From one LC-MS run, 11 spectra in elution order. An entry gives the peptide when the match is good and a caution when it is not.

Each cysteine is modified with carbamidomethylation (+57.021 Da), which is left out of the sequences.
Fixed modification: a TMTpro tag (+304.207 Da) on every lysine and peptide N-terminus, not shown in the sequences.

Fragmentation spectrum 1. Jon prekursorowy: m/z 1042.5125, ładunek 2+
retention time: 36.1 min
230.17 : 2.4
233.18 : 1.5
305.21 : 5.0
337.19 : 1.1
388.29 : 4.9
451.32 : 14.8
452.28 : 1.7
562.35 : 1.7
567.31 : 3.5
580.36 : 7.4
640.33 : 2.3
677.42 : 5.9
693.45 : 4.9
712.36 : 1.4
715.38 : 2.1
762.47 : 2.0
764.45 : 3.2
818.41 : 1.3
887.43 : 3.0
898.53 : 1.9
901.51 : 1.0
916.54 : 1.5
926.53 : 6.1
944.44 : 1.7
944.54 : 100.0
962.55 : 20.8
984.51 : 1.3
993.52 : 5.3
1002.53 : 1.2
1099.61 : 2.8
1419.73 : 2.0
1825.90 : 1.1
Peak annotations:
451.32 → y_1
580.36 → y_2
677.42 → y_3
764.45 → y_4
901.51 → y_5
1099.61 → y_7
452.28 → b_1
567.31 → b_2
818.41 → b_5
562.35 → y_2-H2O
1419.73 → y_11-H3PO4
887.43 → b_6-H3PO4
993.52 → p-H3PO4²⁺
305.21 → cleaved tag
Shortlist: {"FN(+0.98)GGHS(+79.97)PTHSPEK": "90%"}
Modifications: deamidation on N2 and phosphorylation on S6
From protein: CD2-associated protein (CD2AP, Q9Y5K6)
Residues: 505-517
Organism: Homo sapiens
Precursor neutral mass: 2083.010 Da

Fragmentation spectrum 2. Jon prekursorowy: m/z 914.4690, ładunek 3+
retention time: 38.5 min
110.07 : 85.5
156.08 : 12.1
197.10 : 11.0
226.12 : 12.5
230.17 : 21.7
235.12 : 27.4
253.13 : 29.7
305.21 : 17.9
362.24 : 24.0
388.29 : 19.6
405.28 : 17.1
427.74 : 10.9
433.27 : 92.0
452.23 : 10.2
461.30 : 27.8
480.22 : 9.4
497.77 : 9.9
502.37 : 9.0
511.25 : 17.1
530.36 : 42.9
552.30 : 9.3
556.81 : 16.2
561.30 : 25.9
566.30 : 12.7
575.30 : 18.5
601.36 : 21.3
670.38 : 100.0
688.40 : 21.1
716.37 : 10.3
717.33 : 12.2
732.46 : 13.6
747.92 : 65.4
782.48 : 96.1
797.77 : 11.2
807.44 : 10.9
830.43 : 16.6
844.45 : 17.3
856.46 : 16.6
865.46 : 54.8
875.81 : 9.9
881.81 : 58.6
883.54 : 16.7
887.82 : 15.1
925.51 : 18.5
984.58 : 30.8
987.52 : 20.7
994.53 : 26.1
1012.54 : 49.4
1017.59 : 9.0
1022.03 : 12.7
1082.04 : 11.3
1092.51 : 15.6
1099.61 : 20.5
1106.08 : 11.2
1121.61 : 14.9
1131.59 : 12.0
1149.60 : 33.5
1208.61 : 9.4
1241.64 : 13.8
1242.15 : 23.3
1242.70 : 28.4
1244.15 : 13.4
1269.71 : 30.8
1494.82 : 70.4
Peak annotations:
156.08 → y_1
253.13 → y_2
782.48 → y_4
883.54 → y_5
984.58 → y_6
1099.61 → y_7
1269.71 → y_9
1494.82 → y_11
747.92 → y_11²⁺
987.52 → y_16²⁺
362.24 → b_1
433.27 → b_2
601.36 → b_4
235.12 → y_2-H2O
807.44 → y_12-H2O²⁺
1022.03 → y_17-H3PO4²⁺
1106.08 → y_19-H3PO4²⁺
670.38 → b_5-H3PO4
925.51 → b_8-H3PO4
1012.54 → b_9-H3PO4
1092.51 → b_9-H2O
1149.60 → b_10-H3PO4
575.30 → b_10-H3PO4²⁺
716.37 → b_13-H3PO4²⁺
830.43 → b_15-H3PO4²⁺
405.28 → a_2
881.81 → p-H3PO4³⁺
226.12 → internal PQ
480.22 → internal PSASH
502.37 → internal PK-CO
511.25 → internal PQGLD
530.36 → internal PK
732.46 → internal TTPK
110.07 → immonium H
305.21 → cleaved tag
Shortlist: {"GAPAS(+79.97)PSASHPQGLDTTPKPH": "75%", "GAPASPS(+79.97)ASHPQGLDTTPKPH": "20%"}
The site of the modification is ambiguous.
From protein: Rho GTPase-activating protein 4 (ARHGAP4, P98171)
Residues: 926-946
Organism: Homo sapiens
Precursor neutral mass: 2740.385 Da

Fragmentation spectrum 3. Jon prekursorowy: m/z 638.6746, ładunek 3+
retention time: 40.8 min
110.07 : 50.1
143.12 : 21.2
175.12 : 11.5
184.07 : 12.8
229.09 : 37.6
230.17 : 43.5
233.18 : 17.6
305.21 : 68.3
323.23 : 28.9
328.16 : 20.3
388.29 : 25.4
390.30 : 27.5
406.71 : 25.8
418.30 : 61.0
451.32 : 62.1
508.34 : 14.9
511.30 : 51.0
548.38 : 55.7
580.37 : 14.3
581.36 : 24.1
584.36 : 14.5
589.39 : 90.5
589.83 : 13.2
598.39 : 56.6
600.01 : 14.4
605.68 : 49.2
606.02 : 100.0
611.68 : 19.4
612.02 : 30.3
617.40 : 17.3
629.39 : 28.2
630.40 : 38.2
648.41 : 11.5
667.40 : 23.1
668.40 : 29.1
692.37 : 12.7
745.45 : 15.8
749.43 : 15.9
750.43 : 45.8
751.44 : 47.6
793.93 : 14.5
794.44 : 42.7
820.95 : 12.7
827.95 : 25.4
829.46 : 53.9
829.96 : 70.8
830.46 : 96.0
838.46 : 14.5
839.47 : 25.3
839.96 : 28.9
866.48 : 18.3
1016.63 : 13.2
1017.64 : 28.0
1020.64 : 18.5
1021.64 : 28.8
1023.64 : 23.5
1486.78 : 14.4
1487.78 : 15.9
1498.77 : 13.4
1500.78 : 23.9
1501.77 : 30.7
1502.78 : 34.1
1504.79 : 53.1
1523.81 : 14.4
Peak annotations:
451.32 → y_1
580.37 → y_2
667.40 → y_3
511.30 → y_6²⁺
418.30 → b_1
581.36 → b_2
668.40 → b_3
794.44 → b_5-H3PO4
390.30 → a_1
605.68 → p-H3PO4³⁺
305.21 → cleaved tag
606.02 → p-H3PO4³⁺+i
Shortlist: {"LYSGS(+79.97)PTRSEK isolated at M+1": "90%"}
Modifications: phosphorylation on S5
From protein: GATOR2 complex protein WDR59 (WDR59, Q6PJI9)
Residues: 599-609
Organism: Homo sapiens
Precursor neutral mass: 1913.002 Da (M+1 peak)

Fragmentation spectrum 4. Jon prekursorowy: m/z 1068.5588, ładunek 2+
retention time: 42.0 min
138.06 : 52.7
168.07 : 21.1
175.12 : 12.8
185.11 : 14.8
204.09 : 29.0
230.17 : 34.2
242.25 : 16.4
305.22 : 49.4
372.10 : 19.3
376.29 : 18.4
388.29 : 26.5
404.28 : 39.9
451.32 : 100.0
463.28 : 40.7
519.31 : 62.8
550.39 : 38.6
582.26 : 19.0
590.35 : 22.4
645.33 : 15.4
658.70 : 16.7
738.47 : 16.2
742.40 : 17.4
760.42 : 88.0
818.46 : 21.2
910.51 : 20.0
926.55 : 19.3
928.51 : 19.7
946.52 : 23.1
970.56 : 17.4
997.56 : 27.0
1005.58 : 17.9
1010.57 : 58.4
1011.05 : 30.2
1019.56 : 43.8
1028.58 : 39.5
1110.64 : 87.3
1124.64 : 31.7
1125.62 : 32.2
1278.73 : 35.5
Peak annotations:
451.32 → y_1
550.39 → y_2
738.47 → y_4
926.55 → y_6
1110.64 → y_8
1278.73 → y_10
404.28 → b_1
519.31 → b_2
590.35 → b_3
760.42 → b_5-H3PO4
928.51 → b_7-H3PO4
376.29 → a_1
1019.56 → p-H3PO4²⁺
305.22 → cleaved tag
Shortlist: {"VDATS(+79.97)PAPSTSSTVK": "85%", "VDAT(+79.97)SPAPSTSSTVK": "10%"}
The site of the modification is ambiguous.
Modifications: phosphorylation on S5
From protein: Gamma-interferon-inducible protein 16 (IFI16, Q16666)
Residues: 102-116
Organism: Homo sapiens
Precursor neutral mass: 2135.103 Da

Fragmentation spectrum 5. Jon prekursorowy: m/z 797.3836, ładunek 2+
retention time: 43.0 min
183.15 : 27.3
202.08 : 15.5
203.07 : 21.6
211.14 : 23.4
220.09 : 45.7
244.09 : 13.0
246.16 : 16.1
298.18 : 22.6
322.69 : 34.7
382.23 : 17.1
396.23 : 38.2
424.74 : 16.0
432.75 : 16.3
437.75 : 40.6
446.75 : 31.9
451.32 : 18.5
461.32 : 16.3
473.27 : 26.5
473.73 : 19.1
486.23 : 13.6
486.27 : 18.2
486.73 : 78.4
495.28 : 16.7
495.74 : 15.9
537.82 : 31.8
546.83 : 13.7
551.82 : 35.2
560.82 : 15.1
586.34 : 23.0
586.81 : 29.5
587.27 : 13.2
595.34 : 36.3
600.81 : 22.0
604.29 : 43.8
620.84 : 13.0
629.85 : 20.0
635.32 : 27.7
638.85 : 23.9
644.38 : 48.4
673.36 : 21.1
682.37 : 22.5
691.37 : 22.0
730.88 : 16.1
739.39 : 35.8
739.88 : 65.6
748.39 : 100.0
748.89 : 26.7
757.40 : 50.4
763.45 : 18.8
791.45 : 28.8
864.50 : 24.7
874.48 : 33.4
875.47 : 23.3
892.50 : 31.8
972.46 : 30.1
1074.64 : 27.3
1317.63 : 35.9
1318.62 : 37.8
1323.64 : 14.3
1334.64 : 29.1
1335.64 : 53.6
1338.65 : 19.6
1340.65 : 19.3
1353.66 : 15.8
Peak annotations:
220.09 → y_2
604.29 → y_6
461.32 → b_1
495.74 → b_5²⁺
600.81 → b_7²⁺
202.08 → y_2-H2O
203.07 → y_2-NH3
587.27 → y_6-NH3
644.38 → b_3-H3PO4
791.45 → b_4-H3PO4
892.50 → b_5-H3PO4
972.46 → b_5-H2O
446.75 → b_5-H3PO4²⁺
486.73 → b_5-H2O²⁺
495.28 → b_6-H3PO4²⁺
551.82 → b_7-H3PO4²⁺
595.34 → b_8-H3PO4²⁺
635.32 → b_8-H2O²⁺
638.85 → b_9-H3PO4²⁺
682.37 → b_10-H3PO4²⁺
748.39 → p-H3PO4²⁺
298.18 → internal PLS
Shortlist: {"RNS(+79.97)FTPLSSSN": "99%"}
Modifications: phosphorylation on S3
From protein: 6-phosphofructo-2-kinase/fructose-2,6-bisphosphatase 2 (PFKFB2, O60825)
Residues: 464-474
Organism: Homo sapiens
Precursor neutral mass: 1592.753 Da

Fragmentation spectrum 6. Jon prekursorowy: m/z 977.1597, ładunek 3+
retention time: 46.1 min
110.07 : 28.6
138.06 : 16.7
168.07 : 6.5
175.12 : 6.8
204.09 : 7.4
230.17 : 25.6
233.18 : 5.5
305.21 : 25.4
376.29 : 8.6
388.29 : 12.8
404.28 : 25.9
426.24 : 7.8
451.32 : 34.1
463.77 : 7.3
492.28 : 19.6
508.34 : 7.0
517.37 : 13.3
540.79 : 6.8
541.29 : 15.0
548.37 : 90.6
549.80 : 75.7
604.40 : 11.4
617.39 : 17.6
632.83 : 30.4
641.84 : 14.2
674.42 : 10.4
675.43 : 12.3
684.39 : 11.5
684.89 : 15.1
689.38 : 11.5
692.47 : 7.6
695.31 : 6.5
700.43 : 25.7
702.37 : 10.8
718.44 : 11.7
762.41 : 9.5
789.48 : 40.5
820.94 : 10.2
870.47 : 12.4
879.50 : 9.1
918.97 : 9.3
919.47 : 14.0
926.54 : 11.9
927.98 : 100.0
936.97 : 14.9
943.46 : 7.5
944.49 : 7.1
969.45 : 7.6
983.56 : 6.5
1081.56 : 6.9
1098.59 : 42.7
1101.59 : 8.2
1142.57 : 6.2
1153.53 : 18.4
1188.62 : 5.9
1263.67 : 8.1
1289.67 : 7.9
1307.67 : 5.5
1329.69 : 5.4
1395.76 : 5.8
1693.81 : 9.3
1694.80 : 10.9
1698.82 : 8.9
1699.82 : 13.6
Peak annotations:
451.32 → y_1
548.37 → y_2
944.49 → y_5
404.28 → b_1
517.37 → b_2
604.40 → b_3
675.43 → b_4
789.48 → b_5
926.54 → b_6
463.77 → b_6²⁺
983.56 → b_7
492.28 → b_7²⁺
1098.59 → b_8
549.80 → b_8²⁺
641.84 → b_10²⁺
1395.76 → b_11
762.41 → b_12²⁺
617.39 → y_3-H3PO4
718.44 → y_4-H3PO4
1307.67 → y_10-H3PO4
1081.56 → b_8-NH3
540.79 → b_8-H2O²⁺
541.29 → b_8-NH3²⁺
632.83 → b_10-H2O²⁺
689.38 → b_11-H2O²⁺
919.47 → b_16-H2O²⁺
376.29 → a_1
426.24 → internal PSIQ
110.07 → immonium H
305.21 → cleaved tag
Shortlist: {"VLSANHGDPSIQTSGSEQTS(+79.97)PK isolated at M+1": "98%"}
Modifications: phosphorylation on S20
From protein: Protein bicaudal C homolog 1 (BICC1, Q9H694)
Residues: 593-614
Organism: Homo sapiens
Precursor neutral mass: 2928.457 Da (M+1 peak)

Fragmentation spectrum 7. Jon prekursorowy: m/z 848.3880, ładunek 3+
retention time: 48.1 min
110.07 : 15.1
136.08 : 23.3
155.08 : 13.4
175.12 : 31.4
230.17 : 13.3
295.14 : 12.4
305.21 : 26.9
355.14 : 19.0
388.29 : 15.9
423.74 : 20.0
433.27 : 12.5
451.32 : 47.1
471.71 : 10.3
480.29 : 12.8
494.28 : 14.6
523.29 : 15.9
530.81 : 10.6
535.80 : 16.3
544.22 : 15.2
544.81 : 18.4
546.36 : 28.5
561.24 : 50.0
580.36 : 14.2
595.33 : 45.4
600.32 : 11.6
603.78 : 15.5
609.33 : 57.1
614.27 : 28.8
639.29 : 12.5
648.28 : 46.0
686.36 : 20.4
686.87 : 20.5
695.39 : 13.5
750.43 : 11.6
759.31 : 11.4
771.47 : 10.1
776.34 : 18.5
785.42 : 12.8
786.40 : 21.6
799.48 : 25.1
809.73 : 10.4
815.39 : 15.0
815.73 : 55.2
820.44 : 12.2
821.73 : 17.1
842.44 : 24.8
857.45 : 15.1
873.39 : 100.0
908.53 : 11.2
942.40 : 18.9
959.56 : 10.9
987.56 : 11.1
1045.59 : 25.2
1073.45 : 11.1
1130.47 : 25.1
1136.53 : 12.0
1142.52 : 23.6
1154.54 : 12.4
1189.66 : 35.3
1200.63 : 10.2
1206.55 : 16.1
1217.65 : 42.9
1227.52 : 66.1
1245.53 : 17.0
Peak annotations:
175.12 → y_1
561.24 → y_4
648.28 → y_5
776.34 → y_6
873.39 → y_7
987.56 → b_5
494.28 → b_5²⁺
544.81 → b_6²⁺
1217.65 → b_7
609.33 → b_7²⁺
686.36 → b_9²⁺
544.22 → y_4-NH3
759.31 → y_6-NH3
942.40 → y_8-H3PO4
471.71 → y_8-H3PO4²⁺
1073.45 → y_9-H3PO4
1130.47 → y_10-H3PO4
1227.52 → y_11-H3PO4
614.27 → y_11-H3PO4²⁺
857.45 → b_4-NH3
535.80 → b_6-H2O²⁺
1200.63 → b_7-NH3
600.32 → b_7-H2O²⁺
786.40 → b_11-H3PO4²⁺
959.56 → a_5
1189.66 → a_7
815.39 → p-H3PO4³⁺
155.08 → internal PG
136.08 → immonium Y
305.21 → cleaved tag
686.87 → b_9²⁺+i
815.73 → p-H3PO4³⁺+i
Shortlist: {"RYSYLTEPGMS(+79.97)PQSPCER isolated at M+1": "99%"}
Modifications: phosphorylation on S11
Precursor neutral mass: 2542.142 Da (M+1 peak)

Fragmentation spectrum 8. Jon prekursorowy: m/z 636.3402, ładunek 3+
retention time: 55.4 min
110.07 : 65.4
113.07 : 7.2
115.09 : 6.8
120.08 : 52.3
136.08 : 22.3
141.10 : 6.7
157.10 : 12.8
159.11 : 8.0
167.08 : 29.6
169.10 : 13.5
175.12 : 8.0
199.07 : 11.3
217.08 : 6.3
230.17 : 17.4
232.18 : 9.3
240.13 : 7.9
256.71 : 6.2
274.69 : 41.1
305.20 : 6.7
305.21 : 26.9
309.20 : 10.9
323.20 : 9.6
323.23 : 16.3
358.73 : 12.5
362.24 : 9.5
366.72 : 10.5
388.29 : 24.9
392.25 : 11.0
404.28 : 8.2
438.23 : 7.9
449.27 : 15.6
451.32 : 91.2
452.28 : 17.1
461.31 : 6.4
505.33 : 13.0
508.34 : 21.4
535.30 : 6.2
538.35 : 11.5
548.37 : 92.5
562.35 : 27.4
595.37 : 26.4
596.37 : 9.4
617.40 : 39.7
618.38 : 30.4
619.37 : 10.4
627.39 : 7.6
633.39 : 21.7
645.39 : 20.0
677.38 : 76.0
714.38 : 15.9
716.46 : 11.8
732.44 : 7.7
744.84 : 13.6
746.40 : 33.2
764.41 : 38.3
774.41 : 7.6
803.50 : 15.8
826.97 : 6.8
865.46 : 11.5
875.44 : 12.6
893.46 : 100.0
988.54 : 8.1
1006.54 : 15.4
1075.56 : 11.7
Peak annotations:
451.32 → y_1
548.37 → y_2
274.69 → y_2²⁺
362.24 → b_1
449.27 → b_2
562.35 → b_3
677.38 → b_4
764.41 → b_5
893.46 → b_6
1006.54 → b_7
617.40 → y_3-H3PO4
309.20 → y_3-H3PO4²⁺
716.46 → y_4-H3PO4
358.73 → y_4-H3PO4²⁺
803.50 → y_5-H3PO4
746.40 → b_5-H2O
875.44 → b_6-H2O
1075.56 → b_8-H2O
865.46 → a_6
199.07 → internal SE-H2O
217.08 → internal SE
305.21 → cleaved tag
Shortlist: {"GSLDSELSVS(+79.97)PK": "99%"}
Modifications: phosphorylation on S10
From protein: A-kinase anchor protein 13 (AKAP13, Q12802)
Residues: 2719-2730
Organism: Homo sapiens
Precursor neutral mass: 1905.999 Da

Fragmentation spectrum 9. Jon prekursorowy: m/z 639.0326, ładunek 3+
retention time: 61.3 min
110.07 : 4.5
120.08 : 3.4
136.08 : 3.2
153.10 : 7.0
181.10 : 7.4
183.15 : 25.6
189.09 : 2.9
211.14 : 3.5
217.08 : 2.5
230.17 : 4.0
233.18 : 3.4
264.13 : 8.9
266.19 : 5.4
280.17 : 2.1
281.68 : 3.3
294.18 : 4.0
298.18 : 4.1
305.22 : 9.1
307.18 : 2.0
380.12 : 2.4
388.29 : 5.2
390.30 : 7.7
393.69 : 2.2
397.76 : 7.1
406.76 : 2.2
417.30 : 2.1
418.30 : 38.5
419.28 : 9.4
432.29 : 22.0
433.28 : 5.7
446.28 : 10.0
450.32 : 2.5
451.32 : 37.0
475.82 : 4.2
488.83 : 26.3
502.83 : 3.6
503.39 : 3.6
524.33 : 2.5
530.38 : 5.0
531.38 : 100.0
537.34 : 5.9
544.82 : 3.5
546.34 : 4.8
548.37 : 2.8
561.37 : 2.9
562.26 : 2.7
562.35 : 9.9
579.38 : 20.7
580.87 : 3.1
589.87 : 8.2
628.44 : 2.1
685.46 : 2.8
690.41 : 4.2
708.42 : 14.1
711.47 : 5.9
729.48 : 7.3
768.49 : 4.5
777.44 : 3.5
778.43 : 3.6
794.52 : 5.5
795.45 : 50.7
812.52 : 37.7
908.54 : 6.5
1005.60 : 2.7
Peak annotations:
451.32 → y_1
579.38 → y_2
708.42 → y_3
795.45 → y_4
908.54 → y_5
1005.60 → y_6
418.30 → b_1
531.38 → b_2
628.44 → b_3
729.48 → b_4
561.37 → y_2-H2O
562.35 → y_2-NH3
281.68 → y_2-NH3²⁺
690.41 → y_3-H2O
777.44 → y_4-H2O
778.43 → y_4-NH3
544.82 → y_7-H3PO4²⁺
711.47 → b_4-H2O
812.52 → b_5-H3PO4
390.30 → a_1
503.39 → a_2
183.15 → internal LP-CO
189.09 → internal SE-CO
211.14 → internal LP
217.08 → internal SE
280.17 → internal PIS-H2O
298.18 → internal PIS
380.12 → internal PTT(+79.97)
305.22 → cleaved tag
Shortlist: {"ILPTT(+79.97)PISEQK": "99%"}
Modifications: phosphorylation on T5
From protein: Small ribosomal subunit protein uS3 (RPS3, P23396)
Residues: 217-227
Organism: Homo sapiens
Precursor neutral mass: 1914.076 Da

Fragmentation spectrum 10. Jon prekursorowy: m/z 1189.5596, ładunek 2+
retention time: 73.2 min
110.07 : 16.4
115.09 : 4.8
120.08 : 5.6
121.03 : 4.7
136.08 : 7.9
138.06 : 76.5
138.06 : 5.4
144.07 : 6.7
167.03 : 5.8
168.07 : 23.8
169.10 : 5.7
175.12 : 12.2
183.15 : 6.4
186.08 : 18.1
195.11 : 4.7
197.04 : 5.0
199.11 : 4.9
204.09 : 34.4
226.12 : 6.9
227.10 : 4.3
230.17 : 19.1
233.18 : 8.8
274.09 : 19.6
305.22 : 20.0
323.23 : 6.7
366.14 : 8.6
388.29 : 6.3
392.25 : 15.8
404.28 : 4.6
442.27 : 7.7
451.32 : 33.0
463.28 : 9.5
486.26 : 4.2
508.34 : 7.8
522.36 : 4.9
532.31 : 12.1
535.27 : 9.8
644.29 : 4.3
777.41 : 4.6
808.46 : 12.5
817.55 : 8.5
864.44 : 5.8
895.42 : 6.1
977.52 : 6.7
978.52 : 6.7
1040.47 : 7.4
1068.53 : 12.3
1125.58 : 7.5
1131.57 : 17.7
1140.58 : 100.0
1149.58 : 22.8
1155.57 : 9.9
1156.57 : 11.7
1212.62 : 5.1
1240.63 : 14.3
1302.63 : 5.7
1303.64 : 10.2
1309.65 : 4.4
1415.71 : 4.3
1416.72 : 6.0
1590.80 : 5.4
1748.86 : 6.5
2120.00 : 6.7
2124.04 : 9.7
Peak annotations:
175.12 → y_1
1068.53 → y_10
1155.57 → y_11
1302.63 → y_12
1415.71 → y_13
392.25 → b_1
463.28 → b_2
532.31 → b_3-H3PO4
777.41 → b_6-H3PO4
864.44 → b_7-H3PO4
977.52 → b_8-H3PO4
120.08 → immonium F
305.22 → cleaved tag
978.52 → b_8-H3PO4+i
1156.57 → y_11+i
1303.64 → y_12+i
1416.72 → y_13+i
Shortlist: {"SAS(+79.97)SASSLFSPSSTLFSSSR isolated at M+1": "70%", "SASS(+79.97)ASSLFSPSSTLFSSSR isolated at M+1": "10%", "SASSAS(+79.97)SLFSPSSTLFSSSR isolated at M+1": "5%"}
The site of the modification is ambiguous.
From protein: Pumilio homolog 1 (PUM1, Q14671)
Residues: 797-816
Organism: Homo sapiens
Precursor neutral mass: 2377.105 Da (M+1 peak)

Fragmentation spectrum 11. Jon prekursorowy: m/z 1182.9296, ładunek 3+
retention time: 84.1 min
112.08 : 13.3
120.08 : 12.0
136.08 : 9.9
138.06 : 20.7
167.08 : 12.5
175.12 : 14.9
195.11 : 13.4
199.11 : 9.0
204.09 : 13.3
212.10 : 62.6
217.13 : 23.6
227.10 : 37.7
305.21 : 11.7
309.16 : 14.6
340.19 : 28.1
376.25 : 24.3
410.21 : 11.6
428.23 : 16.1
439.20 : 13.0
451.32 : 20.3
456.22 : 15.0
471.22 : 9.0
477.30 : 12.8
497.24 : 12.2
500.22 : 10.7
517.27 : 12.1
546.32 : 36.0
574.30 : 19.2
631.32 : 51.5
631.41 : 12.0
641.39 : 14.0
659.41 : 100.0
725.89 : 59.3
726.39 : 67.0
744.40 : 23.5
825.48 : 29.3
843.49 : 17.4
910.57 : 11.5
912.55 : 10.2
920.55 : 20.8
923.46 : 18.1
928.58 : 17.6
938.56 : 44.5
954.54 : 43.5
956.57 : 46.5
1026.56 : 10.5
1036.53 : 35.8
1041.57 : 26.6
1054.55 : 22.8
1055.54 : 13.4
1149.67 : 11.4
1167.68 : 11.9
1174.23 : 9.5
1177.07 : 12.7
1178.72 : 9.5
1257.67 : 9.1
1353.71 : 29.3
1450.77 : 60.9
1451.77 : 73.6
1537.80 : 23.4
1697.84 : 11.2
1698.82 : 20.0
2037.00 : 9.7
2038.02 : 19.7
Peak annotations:
175.12 → y_1
517.27 → y_5
574.30 → y_6
631.32 → y_7
744.40 → y_8
954.54 → y_10
1041.57 → y_11
1353.71 → y_14
1450.77 → y_15
725.89 → y_15²⁺
1537.80 → y_16
1697.84 → y_17
2037.00 → y_20
376.25 → b_1
477.30 → b_2
1054.55 → b_7
726.39 → y_8-H2O
546.32 → b_3-H3PO4
659.41 → b_4-H3PO4
843.49 → b_6-H3PO4
923.46 → b_6-H2O
956.57 → b_7-H3PO4
1036.53 → b_7-H2O
1167.68 → b_9-H3PO4
1026.56 → a_7
195.11 → internal PP
199.11 → internal PE-CO
212.10 → internal PN
227.10 → internal PE
309.16 → internal PNP
340.19 → internal PEL
410.21 → internal PPSQ
456.22 → internal PNPF
471.22 → internal PFPE
497.24 → internal PPSQS
500.22 → internal PELC
120.08 → immonium F
305.21 → cleaved tag
1451.77 → y_15+i
2038.02 → y_20+i
Shortlist: {"ATS(+79.97)LPSIPNPFPELCSPPSQSPILGGPSSAR isolated at M+1": "98%"}
Modifications: phosphorylation on S3
From protein: Growth factor receptor-bound protein 7 (GRB7, Q14451)
Residues: 61-91
Organism: Homo sapiens
Precursor neutral mass: 3545.767 Da (M+1 peak)

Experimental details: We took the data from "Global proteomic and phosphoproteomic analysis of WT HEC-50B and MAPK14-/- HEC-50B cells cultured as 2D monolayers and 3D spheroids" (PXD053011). The material is from Homo sapiens. CSK lysis, reduction/alkylation, LysC/trypsin digestion, TMTpro 16plex labelling, pooling, high pH reversed-phase fractionation, Fe-NTA phosphopeptide enrichment; nanoLC on Aurora C18, 100 min gradient, Orbitrap Exploris 480 turboTMTpro, HCD. Conditions of this sample: strain: HEC-50B; material: cells; time: 12 days culture; extract: phosphopeptides (Fe-NTA enrichment); mixed conditions: wild type and MAPK14 knockout, 2D monolayer and 3D spheroid; fraction: 3. Digestion enzyme: trypsin. MS/MS on Orbitrap Exploris 480, fragmentation by HCD.